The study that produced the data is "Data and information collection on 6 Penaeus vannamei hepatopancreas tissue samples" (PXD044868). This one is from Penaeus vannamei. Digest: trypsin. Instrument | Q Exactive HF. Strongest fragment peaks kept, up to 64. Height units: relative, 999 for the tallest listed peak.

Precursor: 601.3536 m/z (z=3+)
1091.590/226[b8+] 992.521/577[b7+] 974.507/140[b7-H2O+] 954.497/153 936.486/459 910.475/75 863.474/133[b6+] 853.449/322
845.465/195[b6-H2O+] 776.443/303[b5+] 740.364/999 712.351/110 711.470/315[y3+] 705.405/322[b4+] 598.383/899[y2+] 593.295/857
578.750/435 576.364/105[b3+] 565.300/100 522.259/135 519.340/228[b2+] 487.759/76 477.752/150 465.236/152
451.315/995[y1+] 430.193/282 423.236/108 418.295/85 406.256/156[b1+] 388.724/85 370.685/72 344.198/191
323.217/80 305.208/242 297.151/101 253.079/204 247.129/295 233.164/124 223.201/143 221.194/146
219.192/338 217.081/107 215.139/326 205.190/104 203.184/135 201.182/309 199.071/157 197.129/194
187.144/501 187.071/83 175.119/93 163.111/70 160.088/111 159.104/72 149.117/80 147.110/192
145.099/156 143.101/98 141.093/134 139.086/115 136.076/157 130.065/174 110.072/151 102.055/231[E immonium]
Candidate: (+304.21)-TIGEASEVLFK(+304.21)
Chance of being right: 0.99
Other candidates: none in contention
Molecular formula: C68[13C]14H136N18[15N]2O24
Theoretical neutral mass: 1801.0447 Da
Precursor error: -3.2 ppm
Matched intensity: 32%
Backbone bonds with an ion: 10 of 10
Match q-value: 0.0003
Neutral mass: 1801.039 Da